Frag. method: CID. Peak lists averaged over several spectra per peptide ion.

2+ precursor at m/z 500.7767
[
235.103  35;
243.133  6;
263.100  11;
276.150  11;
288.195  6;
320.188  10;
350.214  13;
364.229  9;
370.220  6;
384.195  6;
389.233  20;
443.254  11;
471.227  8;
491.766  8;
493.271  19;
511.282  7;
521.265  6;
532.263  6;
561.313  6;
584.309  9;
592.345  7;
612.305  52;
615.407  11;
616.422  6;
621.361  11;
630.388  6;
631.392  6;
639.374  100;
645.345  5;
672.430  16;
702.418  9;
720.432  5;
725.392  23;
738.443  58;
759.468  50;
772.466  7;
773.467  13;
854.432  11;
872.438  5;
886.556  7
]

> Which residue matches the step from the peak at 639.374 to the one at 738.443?
Gap: 99.069 | Match: valine (V) | Residue mass: 99.068

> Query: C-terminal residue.
That is lysine (K).

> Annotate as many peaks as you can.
[(235.103, "a2"), (243.133, "int(LE)"), (263.100, "b2"), (276.150, "y2"), (320.188, "y5^2+"), (350.214, "int(VHL)"), (364.229, "int(HLL)"), (384.195, "int(FVH)"), (389.233, "y3"), (443.254, "y7^2+"), (491.766, "precursor-18^2+"), (493.271, "int(HLLE)"), (584.309, "a5"), (612.305, "b5"), (621.361, "y5-18"), (639.374, "y5"), (720.432, "y6-18"), (725.392, "b6"), (738.443, "y6"), (854.432, "b7")]

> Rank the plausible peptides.
DFVHLLEK (very high)

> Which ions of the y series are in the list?
y2, y3, y5, y6 and y7.